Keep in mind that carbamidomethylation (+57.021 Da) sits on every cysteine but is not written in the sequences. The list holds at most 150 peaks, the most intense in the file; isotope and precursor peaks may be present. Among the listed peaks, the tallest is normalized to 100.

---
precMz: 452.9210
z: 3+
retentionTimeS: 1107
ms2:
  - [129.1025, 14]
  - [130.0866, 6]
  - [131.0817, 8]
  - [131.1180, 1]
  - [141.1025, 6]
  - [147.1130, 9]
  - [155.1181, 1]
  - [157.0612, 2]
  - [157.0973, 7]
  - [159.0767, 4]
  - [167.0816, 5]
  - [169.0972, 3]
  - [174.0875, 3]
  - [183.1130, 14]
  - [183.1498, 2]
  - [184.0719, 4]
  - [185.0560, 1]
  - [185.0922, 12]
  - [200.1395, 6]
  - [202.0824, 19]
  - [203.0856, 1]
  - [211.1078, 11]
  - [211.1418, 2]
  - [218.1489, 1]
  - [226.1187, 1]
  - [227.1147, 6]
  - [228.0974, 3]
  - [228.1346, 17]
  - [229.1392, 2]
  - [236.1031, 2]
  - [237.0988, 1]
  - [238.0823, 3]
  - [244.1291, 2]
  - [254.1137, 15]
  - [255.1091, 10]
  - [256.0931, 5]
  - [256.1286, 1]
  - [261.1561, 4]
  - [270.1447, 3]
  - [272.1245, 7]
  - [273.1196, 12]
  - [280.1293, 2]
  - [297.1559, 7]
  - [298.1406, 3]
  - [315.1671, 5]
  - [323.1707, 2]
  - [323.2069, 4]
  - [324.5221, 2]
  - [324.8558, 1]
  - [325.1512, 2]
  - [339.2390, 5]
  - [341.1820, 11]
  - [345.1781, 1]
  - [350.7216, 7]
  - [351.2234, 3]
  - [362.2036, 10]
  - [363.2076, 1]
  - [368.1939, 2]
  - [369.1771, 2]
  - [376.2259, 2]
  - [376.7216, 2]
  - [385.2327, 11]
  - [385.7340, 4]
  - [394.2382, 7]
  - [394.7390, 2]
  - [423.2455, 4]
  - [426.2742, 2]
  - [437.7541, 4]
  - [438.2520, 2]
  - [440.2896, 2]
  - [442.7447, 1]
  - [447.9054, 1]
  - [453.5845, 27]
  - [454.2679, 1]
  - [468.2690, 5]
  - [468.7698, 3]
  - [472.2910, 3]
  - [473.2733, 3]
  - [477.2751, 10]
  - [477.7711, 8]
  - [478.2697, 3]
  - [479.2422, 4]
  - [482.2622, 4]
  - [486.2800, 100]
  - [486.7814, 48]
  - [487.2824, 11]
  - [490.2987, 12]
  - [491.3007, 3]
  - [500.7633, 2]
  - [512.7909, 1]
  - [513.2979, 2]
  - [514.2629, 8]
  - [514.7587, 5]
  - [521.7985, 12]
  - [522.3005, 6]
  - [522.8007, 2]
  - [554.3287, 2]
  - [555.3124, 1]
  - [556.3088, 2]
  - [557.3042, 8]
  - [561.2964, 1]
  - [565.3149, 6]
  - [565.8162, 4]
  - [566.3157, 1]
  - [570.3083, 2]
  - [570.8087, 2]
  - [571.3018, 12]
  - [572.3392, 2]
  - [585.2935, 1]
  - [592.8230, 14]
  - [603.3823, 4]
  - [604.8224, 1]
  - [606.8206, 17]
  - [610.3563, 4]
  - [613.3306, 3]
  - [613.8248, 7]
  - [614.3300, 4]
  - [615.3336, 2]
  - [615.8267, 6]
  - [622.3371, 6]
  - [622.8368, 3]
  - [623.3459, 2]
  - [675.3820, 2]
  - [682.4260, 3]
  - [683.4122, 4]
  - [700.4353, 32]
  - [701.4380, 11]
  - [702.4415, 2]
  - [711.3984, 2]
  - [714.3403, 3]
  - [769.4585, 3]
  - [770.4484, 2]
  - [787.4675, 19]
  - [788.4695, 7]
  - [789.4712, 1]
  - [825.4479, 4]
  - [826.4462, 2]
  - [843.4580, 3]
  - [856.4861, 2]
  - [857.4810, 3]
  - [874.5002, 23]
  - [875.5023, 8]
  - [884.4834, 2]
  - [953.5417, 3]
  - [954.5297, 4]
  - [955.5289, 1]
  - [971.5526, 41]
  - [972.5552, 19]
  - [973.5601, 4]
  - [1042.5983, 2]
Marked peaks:
147.11 y(1)
261.16 y(2)
131.08 y(2)²⁺
362.20 y(3)
490.30 y(4)
603.38 y(5)
700.44 y(6)
350.72 y(6)²⁺
787.47 y(7)
394.24 y(7)²⁺
874.50 y(8)
437.75 y(8)²⁺
971.55 y(9)
486.28 y(9)²⁺
1042.60 y(10)
521.80 y(10)²⁺
565.31 y(11)²⁺
622.34 y(12)²⁺
228.13 b(2)
315.17 b(3)
129.10 y(1)-H2O
130.09 y(1)-NH3
244.13 y(2)-NH3
345.18 y(3)-NH3
472.29 y(4)-H2O
473.27 y(4)-NH3
682.43 y(6)-H2O
683.41 y(6)-NH3
769.46 y(7)-H2O
770.45 y(7)-NH3
385.23 y(7)-H2O²⁺
856.49 y(8)-H2O
857.48 y(8)-NH3
953.54 y(9)-H2O
954.53 y(9)-NH3
477.28 y(9)-H2O²⁺
512.79 y(10)-H2O²⁺
556.31 y(11)-H2O²⁺
613.33 y(12)-H2O²⁺
613.82 y(12)-NH3²⁺
211.11 b(2)-NH3
297.16 b(3)-H2O
298.14 b(3)-NH3
368.19 b(4)-H2O
369.18 b(4)-NH3
200.14 a(2)
141.10 int. AP-CO
157.10 int. PS-CO
159.08 int. SA
167.08 int. PS-H2O
169.10 int. AP
174.09 int. NS-CO
184.07 int. NS-H2O
185.09 int. PS
202.08 int. NS
254.11 int. PSS-H2O
255.11 int. NSA-H2O
256.13 int. SAP
272.12 int. PSS
273.12 int. NSA
339.24 int. PIK
426.27 int. SPIK
440.29 int. PIKT
482.26 int. PSSPI
554.33 int. PIKTN
610.36 int. PSSPIK
203.09 int. NS M+1
229.14 b(2) M+1
351.22 y(6)²⁺ M+1
363.21 y(3) M+1
385.73 y(7)-H2O²⁺ M+1
394.74 y(7)²⁺ M+1
438.25 y(8)²⁺ M+1
486.78 y(9)²⁺ M+1
487.28 y(9)²⁺ M+2
491.30 y(4) M+1
522.30 y(10)²⁺ M+1
522.80 y(10)²⁺ M+2
565.82 y(11)²⁺ M+1
566.32 y(11)²⁺ M+2
614.33 y(12)-NH3²⁺ M+1
622.84 y(12)²⁺ M+1
701.44 y(6) M+1
702.44 y(6) M+2
788.47 y(7) M+1
789.47 y(7) M+2
875.50 y(8) M+1
955.53 y(9)-NH3 M+1
972.56 y(9) M+1
973.56 y(9) M+2
Top candidate: INSAPSSPIKTNK, confident, 99%
Precursor mass error: +0.2 ppm | Share of listed intensity explained: 75% | Cleavages seen: 12 of 12 | Measured neutral mass: 1355.741 Da | Order not fixed by the main ion series: none

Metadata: Recorded for this sample: run type: standard. Tandem mass spectra were obtained by HCD. Sample: chemically synthesised peptides.